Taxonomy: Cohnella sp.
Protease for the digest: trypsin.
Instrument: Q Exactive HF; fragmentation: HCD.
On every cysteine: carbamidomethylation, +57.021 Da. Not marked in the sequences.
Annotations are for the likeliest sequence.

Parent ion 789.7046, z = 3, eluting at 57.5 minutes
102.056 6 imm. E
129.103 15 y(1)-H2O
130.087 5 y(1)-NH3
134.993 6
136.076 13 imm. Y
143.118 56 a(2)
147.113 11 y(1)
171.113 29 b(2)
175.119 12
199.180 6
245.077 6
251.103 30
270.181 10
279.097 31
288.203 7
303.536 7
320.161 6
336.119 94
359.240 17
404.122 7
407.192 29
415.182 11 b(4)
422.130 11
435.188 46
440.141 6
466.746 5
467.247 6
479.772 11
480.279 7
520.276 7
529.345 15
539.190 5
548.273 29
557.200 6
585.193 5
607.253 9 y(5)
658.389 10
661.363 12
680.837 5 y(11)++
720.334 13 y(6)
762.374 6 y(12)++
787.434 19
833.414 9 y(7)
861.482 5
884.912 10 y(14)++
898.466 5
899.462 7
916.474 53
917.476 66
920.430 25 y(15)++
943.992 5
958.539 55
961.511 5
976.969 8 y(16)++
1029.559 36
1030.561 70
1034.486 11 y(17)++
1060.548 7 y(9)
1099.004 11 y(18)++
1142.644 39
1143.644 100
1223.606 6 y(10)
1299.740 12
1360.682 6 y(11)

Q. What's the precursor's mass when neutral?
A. Neutral mass = 3 × (m/z − 1.00728) = 2366.092 Da.

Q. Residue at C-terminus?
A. K (lysine).

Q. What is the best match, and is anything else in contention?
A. GIEDIANMYHYNIILCNADK [fairly confident]

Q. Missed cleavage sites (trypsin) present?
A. It has none.

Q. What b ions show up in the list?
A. b2 and b4.